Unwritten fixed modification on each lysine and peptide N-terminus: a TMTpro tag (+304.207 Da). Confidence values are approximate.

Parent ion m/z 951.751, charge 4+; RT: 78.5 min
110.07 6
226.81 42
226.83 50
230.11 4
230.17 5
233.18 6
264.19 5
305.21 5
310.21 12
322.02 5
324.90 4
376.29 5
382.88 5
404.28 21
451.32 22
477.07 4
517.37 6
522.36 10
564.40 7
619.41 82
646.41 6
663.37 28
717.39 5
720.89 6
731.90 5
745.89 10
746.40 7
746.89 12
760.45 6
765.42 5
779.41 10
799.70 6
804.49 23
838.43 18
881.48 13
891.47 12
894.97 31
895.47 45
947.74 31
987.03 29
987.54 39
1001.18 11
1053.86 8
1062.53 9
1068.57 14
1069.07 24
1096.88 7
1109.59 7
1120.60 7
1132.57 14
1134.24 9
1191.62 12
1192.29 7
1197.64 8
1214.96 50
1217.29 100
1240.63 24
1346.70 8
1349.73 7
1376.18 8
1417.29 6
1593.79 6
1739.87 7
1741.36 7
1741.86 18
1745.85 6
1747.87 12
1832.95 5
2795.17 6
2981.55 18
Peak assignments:
619.41 → y3
663.37 → y10 2+
804.49 → y5
451.32 → y1
404.28 → b1
1132.57 → b8
310.21 → y3 2+
891.47 → y22 3+
522.36 → y2
745.89 → b11 2+
1134.24 → y29 3+
1109.59 → b18-H2O 2+
720.89 → y11 2+
760.45 → b4
517.37 → b2
646.41 → b3
1832.95 → y14
376.29 → a1
305.21 → tag ion
Proposed peptide: VLENAEGDRTTPSIIAYTQDGETLVGQPAK with a sodium ion in place of a proton (+21.982 Da); the site is not settled (0.40)
Neutral mass: 3802.975 Da

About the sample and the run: The sample was digested using trypsin. MS/MS acquired on Orbitrap Fusion Lumos.